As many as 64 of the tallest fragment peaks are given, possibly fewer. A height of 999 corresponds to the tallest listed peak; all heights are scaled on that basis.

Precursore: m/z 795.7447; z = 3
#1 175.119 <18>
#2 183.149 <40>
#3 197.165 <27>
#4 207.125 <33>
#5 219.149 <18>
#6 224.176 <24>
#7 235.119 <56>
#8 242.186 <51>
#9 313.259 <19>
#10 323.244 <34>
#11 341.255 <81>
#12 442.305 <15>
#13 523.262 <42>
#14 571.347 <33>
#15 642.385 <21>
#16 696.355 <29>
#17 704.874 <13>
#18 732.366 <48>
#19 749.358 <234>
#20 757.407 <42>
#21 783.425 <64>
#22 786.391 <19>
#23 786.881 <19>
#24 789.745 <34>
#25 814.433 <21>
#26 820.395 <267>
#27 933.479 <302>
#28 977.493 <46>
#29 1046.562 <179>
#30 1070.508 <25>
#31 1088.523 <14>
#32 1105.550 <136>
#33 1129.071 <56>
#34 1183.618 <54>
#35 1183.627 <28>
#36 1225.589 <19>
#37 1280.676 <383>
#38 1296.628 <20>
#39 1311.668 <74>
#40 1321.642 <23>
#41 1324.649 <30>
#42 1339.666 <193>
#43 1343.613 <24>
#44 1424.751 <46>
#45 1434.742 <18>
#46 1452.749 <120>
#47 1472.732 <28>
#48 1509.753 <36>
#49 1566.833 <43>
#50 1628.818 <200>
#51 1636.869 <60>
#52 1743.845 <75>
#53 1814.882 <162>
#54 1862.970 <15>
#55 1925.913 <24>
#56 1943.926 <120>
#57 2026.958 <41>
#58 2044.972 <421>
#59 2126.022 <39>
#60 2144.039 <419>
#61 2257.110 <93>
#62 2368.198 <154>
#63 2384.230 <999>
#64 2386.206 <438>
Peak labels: y18 = 2044.972; y19 = 2144.039; y11 = 1280.676; y8 = 933.479; y7 = 820.395; y6 = 749.358; y14 = 1628.818; b12 = 1339.666; y9 = 1046.562; y16 = 1814.882; b10 = 1105.550; y17 = 1943.926; b13 = 1452.749; y20 = 2257.110; b3 = 341.255; y15 = 1743.845; a12 = 1311.668; b14^2 = 783.425; b15 = 1636.869; y20^2 = 1129.071; internal PH = 235.119; y10 = 1183.618; b2 = 242.186; b9 = 977.493; a13 = 1424.751; b7 = 757.407; y4 = 523.262; y18-H2O = 2026.958; y19-H2O = 2126.022; b3-H2O = 323.244; prec-H2O^3 = 789.745; b5 = 571.347; internal PH-CO = 207.125; y12-NH3^2 = 696.355; b2-H2O = 224.176; y17-H2O = 1925.913; b8 = 814.433; b6 = 642.385; a3 = 313.259; y1 = 175.119; b13-H2O = 1434.742; b17 = 1862.970; b4 = 442.305; b10-NH3 = 1088.523; y12^2 = 704.874
Likeliest peptide: KLVTEADGYQPHLIAPEQGYR
Match confidence: 99%
Elemental formula: C107H165N29O33
Monoisotopic mass: 2384.2125 Da
Error: -0.1 ppm
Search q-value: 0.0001
Stretches of unproven order: P16-E17, Q18-Y20

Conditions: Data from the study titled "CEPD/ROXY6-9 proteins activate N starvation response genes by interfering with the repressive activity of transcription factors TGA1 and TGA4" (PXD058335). This one is from Arabidopsis thaliana. Recorded for this sample: strain: Col-0; material: root; treatment: biotin 150 µM, 1 h; extract: streptavidin pull-down of biotinylated proteins. enzyme=trypsin. The mass spectrometer was Q Exactive HF. Processing: isotope clusters collapsed and converted to charge 1; other peaks left as measured.